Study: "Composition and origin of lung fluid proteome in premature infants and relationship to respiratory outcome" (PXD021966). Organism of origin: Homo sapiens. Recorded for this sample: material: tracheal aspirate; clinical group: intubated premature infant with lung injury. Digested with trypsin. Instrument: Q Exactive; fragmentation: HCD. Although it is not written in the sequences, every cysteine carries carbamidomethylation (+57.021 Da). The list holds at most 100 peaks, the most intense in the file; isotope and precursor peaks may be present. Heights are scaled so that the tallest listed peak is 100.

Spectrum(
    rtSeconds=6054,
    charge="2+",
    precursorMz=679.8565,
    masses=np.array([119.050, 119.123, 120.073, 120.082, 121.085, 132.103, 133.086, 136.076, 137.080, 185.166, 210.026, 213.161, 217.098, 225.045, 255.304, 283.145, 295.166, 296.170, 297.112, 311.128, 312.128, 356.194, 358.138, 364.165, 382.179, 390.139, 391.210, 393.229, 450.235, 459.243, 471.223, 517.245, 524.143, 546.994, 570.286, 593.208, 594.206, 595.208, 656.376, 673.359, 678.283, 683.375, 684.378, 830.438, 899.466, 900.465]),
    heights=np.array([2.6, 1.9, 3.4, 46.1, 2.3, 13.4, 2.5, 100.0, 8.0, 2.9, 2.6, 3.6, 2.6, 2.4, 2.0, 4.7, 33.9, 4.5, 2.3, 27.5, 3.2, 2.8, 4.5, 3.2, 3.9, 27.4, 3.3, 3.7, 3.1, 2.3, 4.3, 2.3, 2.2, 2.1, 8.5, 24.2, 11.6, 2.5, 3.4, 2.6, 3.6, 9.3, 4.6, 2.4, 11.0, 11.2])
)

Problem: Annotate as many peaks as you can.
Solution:
  132.103 y1+ +L
  295.166 y2+ +Y
  213.161 b2+ +LV
  570.286 b5+ +DQN
  683.375 b6+ +I
  830.438 b7+ +F
  899.466 b8-H2O+
  185.166 a2+
  356.194 internal QNI
  358.138 internal DQN
  364.165 internal FSF-H2O
  382.179 internal FSF
  471.223 internal DQNI
  120.082 Imm-F
  136.076 Imm-Y
  121.085 Imm-F isotope
  137.080 Imm-Y isotope
  296.170 y2+ isotope
  684.378 b6+ isotope
  900.465 b8-H2O+ isotope

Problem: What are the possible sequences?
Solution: LVDQNIFSFYL (99%)

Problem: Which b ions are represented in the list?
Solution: b2, b5, b6 and b7.

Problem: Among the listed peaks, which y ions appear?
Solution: y1 and y2.

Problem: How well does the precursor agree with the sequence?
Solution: The mass error is +4.9 ppm, as the calculated m/z is 679.8532.